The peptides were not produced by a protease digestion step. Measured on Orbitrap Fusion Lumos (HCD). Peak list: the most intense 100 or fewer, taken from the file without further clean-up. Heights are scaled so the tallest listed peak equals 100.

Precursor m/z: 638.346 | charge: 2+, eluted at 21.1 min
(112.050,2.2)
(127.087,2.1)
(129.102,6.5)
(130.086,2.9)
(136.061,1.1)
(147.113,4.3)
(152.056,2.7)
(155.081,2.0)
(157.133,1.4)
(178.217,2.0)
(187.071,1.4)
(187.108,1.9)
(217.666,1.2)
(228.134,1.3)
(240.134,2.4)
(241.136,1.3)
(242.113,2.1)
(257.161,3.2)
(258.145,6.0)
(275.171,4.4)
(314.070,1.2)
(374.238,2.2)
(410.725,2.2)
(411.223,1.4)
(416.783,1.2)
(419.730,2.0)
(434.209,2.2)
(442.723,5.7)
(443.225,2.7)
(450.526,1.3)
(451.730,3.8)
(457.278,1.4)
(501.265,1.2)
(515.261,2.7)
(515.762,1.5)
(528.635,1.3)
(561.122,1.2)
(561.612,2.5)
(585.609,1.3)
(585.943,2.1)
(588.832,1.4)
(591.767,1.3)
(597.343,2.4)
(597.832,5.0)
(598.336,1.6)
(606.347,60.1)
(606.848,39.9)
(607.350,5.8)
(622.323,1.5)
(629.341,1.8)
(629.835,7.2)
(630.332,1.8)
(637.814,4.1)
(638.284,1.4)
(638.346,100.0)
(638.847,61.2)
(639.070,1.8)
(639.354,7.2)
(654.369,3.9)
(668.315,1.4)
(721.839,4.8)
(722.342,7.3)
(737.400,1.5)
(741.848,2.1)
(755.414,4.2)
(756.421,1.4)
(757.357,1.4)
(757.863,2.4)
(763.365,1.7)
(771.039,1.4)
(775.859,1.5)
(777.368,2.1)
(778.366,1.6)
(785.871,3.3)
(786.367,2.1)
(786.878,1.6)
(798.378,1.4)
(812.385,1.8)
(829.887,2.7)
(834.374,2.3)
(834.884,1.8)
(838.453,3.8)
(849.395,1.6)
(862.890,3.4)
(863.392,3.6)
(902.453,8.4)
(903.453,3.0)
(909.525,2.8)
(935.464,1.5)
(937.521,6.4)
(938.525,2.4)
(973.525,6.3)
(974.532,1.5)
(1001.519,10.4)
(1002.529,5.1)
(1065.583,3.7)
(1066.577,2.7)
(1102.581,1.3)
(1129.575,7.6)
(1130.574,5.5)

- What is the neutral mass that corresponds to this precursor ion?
  1274.677 Da = 2 × (m/z − 1.00728).

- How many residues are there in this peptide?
  11 residues.

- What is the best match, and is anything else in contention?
  ALRNQATM[+15.9949]VQK
Conf.: very strong, 99%
Not ruled out: none found

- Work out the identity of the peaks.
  {"147.113": "y1", "275.171": "y2", "374.238": "y3", "622.323": "y5", "935.464": "y8", "654.369": "b6", "755.414": "b7", "902.453": "b8", "451.730": "b8++", "1001.519": "b9", "501.265": "b9++", "1129.575": "b10", "129.102": "y1-H2O", "130.086": "y1-NH3", "257.161": "y2-H2O", "258.145": "y2-NH3", "457.278": "y4-CH4SO", "737.400": "b7-H2O", "838.453": "b8-CH4SO", "442.723": "b8-H2O++", "937.521": "b9-CH4SO", "1065.583": "b10-CH4SO", "157.133": "a2", "973.525": "a9", "606.347": "prec-CH4SO++", "629.341": "prec-H2O++", "629.835": "prec-NH3++", "638.346": "prec++", "443.225": "b8-H2O++ isotope", "606.848": "prec-CH4SO++ isotope", "607.350": "prec-CH4SO++ 2nd isotope", "630.332": "prec-NH3++ isotope", "638.847": "prec++ isotope", "639.354": "prec++ 2nd isotope", "756.421": "b7 isotope", "903.453": "b8 isotope", "938.525": "b9-CH4SO isotope", "974.532": "a9 isotope", "1002.529": "b9 isotope", "1066.577": "b10-CH4SO isotope", "1130.574": "b10 isotope"}

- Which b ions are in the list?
  b6, b7, b8, b9 and b10.

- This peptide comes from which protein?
  Diacylglycerol kinase zeta (DGKZ, Q13574), residues 614 to 624.

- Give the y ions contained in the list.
  y1, y2, y3, y5 and y8.

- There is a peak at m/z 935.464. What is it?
  m/z 935.464 is labelled y8, which refers to the last 8 residues (NQATMVQK), charge 1+.